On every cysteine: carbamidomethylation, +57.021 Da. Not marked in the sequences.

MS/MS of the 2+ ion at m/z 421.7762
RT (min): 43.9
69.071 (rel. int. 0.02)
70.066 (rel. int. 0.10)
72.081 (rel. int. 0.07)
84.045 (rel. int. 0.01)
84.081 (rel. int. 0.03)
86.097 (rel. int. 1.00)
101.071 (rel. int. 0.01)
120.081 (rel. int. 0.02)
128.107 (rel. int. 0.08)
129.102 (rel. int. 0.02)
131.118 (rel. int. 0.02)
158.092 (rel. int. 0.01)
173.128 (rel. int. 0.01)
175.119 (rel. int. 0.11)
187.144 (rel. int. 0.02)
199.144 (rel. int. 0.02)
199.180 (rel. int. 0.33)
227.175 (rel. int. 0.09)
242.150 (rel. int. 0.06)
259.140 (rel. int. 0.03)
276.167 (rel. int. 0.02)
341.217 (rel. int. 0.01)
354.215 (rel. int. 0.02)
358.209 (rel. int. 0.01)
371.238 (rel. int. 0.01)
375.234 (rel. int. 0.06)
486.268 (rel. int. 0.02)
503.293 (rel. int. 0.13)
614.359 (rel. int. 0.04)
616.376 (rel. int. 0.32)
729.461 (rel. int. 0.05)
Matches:
1. IIIQVTR [0.50]
2. ILLQVTR [0.50]
Leucine and isoleucine cannot be told apart here.
Ion assignments, taking the likeliest candidate: 72.081 imm V | 84.045 imm Q-NH3 | 86.097 imm L/I | 101.071 imm Q | 158.092 y(1)-NH3 | 175.119 y(1) | 199.180 a(2) | 227.175 b(2) | 242.150 IQ internal | 259.140 y(2)-NH3 | 276.167 y(2) | 341.217 IQV internal | 358.209 y(3)-NH3 | 375.234 y(3) | 486.268 y(4)-NH3 | 503.293 y(4) | 616.376 y(5) | 729.461 y(6)

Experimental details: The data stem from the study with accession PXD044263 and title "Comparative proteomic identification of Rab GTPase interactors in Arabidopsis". The biological source of the sample is Arabidopsis thaliana. The sample: strain: Col-0; material: roots; treatment: naphthyl acetic acid; dose: 5 µM; time: 3 days after treatment (17 days growth); medium: 0.3x Murashige and Skoog, 1% sucrose, liquid; extract: anti-GFP co-immunoprecipitation of crosslinked microsomes. Cleaved with trypsin. Measured on Q Exactive.